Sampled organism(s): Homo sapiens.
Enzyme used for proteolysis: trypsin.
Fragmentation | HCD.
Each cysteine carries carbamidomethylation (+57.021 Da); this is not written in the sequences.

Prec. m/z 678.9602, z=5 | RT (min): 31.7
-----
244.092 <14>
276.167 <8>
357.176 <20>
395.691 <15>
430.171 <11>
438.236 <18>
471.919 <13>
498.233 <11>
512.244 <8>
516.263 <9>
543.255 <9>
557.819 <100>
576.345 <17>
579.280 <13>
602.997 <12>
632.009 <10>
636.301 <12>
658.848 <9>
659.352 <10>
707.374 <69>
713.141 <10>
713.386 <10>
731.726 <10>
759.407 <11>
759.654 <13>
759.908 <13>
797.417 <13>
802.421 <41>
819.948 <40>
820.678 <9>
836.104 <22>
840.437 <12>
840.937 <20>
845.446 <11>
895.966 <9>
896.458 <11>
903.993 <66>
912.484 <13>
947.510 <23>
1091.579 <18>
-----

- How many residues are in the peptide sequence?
  Peptide length = 31 residues.

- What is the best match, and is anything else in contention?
  INEWLTKTPDGNKSPAPKPSDLRPGDVSSKR 0.99

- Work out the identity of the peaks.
  int(NE) = 244.09, b3 = 357.18, int(NEW) = 430.17, y13 3+ = 471.92, int(PDGNK) = 512.24, b4 = 543.26, y10 2+ = 557.82, y5 = 576.35, y17 3+ = 603.00, y18 3+ = 632.01, y12 2+ = 658.85, y12 2+ isotope = 659.35, y13 2+ = 707.37, y21 3+ = 731.73, b22 3+ = 797.42, y23 3+ = 802.42, y15 2+ = 819.95, y24 3+ = 836.10, y8 = 845.45, y17 2+ = 903.99, y26 3+ = 912.48, y18 2+ = 947.51

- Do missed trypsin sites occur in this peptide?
  It contains 3, located after K7, K13 and K30.

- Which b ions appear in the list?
  b3, b4 and b22.

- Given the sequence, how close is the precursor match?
  That is an error of -1.3 ppm, since the calculated m/z is 678.9611.